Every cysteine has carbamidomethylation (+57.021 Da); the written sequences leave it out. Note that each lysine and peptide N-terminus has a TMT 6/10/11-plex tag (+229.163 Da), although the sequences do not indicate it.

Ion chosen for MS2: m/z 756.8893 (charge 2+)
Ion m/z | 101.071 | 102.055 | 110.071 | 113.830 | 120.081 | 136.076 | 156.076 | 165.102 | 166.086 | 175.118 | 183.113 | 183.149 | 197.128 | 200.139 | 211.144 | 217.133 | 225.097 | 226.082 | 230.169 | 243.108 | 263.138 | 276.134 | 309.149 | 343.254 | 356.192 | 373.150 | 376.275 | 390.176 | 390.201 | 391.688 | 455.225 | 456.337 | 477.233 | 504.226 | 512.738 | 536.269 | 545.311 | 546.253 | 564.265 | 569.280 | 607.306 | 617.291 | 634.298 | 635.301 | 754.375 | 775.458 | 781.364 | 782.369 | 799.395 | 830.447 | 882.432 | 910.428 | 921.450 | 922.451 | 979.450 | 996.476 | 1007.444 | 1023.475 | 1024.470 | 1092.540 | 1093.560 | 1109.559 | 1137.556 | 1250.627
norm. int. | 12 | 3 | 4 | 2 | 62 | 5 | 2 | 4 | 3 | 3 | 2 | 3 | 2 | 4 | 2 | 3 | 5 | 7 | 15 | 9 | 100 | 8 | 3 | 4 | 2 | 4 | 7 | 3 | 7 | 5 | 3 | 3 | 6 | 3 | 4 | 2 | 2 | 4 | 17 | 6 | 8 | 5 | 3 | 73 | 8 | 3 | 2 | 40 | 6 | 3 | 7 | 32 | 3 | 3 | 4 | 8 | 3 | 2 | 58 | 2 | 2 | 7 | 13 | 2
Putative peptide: CSSAFQNLLPF
Assignment confidence: high, 99%
PTMs: only the fixed ones
Calculated mass: 1511.7645 Da
Bonds covered: 10 of 10
Protein's organism: Homo sapiens
Cleavage: one end was not made by the enzyme
Residues whose order the peaks leave open: none
Identified fragments:
y1: 166.086
y2: 263.138
b1: 390.201
b2: 477.233
b3: 564.265
b4: 635.301
b5: 782.369
b6: 910.428
b7: 1024.470
b8: 1137.556
b9: 1250.627
b3-18: 546.253
b4-18: 617.291
b7-17: 1007.444
a3: 536.269
a4: 607.306
a5: 754.375
a6: 882.432
a7: 996.476
a8: 1109.559
LP-28 internal: 183.149
LP internal: 211.144
QN internal: 243.108
FQ internal: 276.134
QNL internal: 356.192
FQN internal: 390.176
immonium Q: 101.071
immonium F: 120.081
tag ion: 230.169

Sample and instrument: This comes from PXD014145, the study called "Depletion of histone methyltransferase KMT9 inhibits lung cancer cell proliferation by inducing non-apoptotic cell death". The material is from Homo sapiens. Sample conditions: strain: A549; material: cells; time: 3 days after transfection; medium: DMEM with 10% fetal calf serum; mixed conditions: siControl and siKMT9alpha knock-down, 4 replicates each. The proteins were cleaved with trypsin. Instrument: Q Exactive; fragmentation: HCD.